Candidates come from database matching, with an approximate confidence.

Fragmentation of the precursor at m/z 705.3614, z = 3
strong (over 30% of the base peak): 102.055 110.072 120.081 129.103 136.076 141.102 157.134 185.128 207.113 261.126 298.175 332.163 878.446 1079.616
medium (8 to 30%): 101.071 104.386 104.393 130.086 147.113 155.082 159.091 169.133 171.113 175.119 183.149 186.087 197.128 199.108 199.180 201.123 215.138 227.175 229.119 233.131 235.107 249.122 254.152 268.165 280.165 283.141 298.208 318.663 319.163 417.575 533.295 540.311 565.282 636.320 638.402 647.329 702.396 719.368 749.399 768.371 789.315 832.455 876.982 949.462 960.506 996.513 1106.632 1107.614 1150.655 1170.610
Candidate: ARHAEAIEFEGAIWDSLAK (prob. 99%)
Elemental formula: C95H144N26O29 | Theoretical neutral mass: 2113.0593 Da | Share of listed intensity explained: 29% | Backbone bonds with an ion: 9 of 18 | Source protein: Malate/L-lactate dehydrogenase (L490_4348, A0ABR4RLL8) | Residues: 319-337 | Observed mass: 2113.062 Da | Order taken from the database: A1-E5, F9-E10, G11-A12, D15-A18
Peak assignments: 147.113 -> y1 | 533.295 -> y5 | 719.368 -> y6 | 832.455 -> y7 | 960.506 -> y9 | 565.282 -> b5 | 283.141 -> b5^2 | 636.320 -> b6 | 318.663 -> b6^2 | 749.399 -> b7 | 878.446 -> b8 | 129.103 -> y1-H2O | 130.086 -> y1-NH3 | 201.123 -> y2-NH3 | 102.055 -> imm. E | 110.072 -> imm. H | 120.081 -> imm. F | 159.091 -> imm. W

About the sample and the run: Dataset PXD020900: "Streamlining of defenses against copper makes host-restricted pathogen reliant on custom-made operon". This sample is of Bordetella bronchiseptica origin. The study examines how Bordetella species cope with copper excess. Bacteria grown in Stainer-Scholte medium with or without 2 mM CuSO4 were analysed by shotgun proteomics of soluble and insoluble fractions to find copper-induced proteins. French press lysis; ultracentrifugation into soluble and insoluble fractions; short SDS-PAGE stacking, one gel slice per sample, in-gel trypsin digestion; nanoLC C18 500 mm, 170 min gradient; Q Exactive HCD top-15 DDA. Sample details: material: cells; medium: Stainer-Scholte medium. The protease used was trypsin. Data acquired on Q Exactive.